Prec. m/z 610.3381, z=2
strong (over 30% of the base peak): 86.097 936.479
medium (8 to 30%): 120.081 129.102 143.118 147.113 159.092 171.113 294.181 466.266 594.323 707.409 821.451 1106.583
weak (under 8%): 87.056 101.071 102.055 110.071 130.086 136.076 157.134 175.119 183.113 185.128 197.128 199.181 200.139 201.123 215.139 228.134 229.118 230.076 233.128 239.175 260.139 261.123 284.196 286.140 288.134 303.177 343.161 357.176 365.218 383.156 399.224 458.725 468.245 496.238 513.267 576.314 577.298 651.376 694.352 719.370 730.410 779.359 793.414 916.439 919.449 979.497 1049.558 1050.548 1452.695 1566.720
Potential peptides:
1. LGLDNLQTAFK [99%]
Mods: none
Elemental formula: C55H90N14O17
Calculated monoisotopic mass: 1218.6608 Da
Precursor mass error: +0.7 ppm
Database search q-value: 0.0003
From protein: Death domain-containing protein (NEMVEDRAFT_v1g237924, A7RFT1)
Protein's organism: Nematostella vectensis
Order taken from the database: none
Assignments: immonium L/I at 86.097 | immonium N at 87.056 | immonium Q at 101.071 | immonium F at 120.081 | y1-H2O at 129.102 | y1-NH3 at 130.086 | a2 at 143.118 | y1 at 147.113 | b2 at 171.113 | int NL-CO at 200.139 | int LD-CO at 201.123 | int NL at 228.134 | int LD at 229.118 | int DN at 230.076 | b3 at 284.196 | int GLD at 286.140 | y2 at 294.181 | int LDN at 343.161 | y3 at 365.218 | b4 at 399.224 | y4 at 466.266 | b5-NH3 at 496.238 | b5 at 513.267 | y5-H2O at 576.314 | y5-NH3 at 577.298 | y5 at 594.323 | y6 at 707.409 | y7 at 821.451 | y8-NH3 at 919.449 | y8 at 936.479 | y9 at 1049.558 | y10 at 1106.583

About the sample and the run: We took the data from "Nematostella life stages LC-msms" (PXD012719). The sample originates from Nematostella vectensis. For digestion, trypsin was used. The mass spectrometer used for acquisition was Q Exactive. Note that fragments of known charge are reported as if singly charged.